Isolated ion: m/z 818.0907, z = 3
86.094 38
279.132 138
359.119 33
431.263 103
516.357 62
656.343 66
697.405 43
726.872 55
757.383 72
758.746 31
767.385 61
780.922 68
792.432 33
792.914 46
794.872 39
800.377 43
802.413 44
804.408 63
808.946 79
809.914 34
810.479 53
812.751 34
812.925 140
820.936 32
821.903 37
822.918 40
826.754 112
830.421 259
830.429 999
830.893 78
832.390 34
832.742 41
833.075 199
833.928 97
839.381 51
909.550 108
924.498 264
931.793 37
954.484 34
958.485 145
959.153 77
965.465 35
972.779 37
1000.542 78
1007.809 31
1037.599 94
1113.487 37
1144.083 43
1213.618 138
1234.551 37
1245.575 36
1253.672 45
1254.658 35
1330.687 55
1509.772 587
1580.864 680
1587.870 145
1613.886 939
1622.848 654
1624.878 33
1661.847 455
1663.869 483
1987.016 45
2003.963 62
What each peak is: y(8) at 830.429, y(10) +GI at 1000.542, y(16) 2+ at 821.903, b(6) at 697.405, b(7) +I at 810.479, b(8) +V at 909.550, b(9) +Q at 1037.599, b(14) at 1509.772, b(15) +I at 1622.848, internal-GDEG at 359.119
Top hit: IPIFPEIVQNGDEGIPAVEASEK
Probability correct: 90%
Formula: C110H174N26O37
Theoretical neutral mass: 2451.2533 Da
Error: -1.2 ppm
Share of listed intensity explained: 30%
Species: Cuniculiplasma divulgatum
Precursor neutral mass: 2451.250 Da
Residues the ladder does not order: I1-E6, N10-E13, P16-K23

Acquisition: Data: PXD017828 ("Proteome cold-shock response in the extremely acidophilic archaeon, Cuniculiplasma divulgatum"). Organism of origin: Cuniculiplasma divulgatum. The sample: strain: S5 (JCM 30642T); material: cells; medium: modified DSMZ medium 88. Cleavage enzyme: trypsin.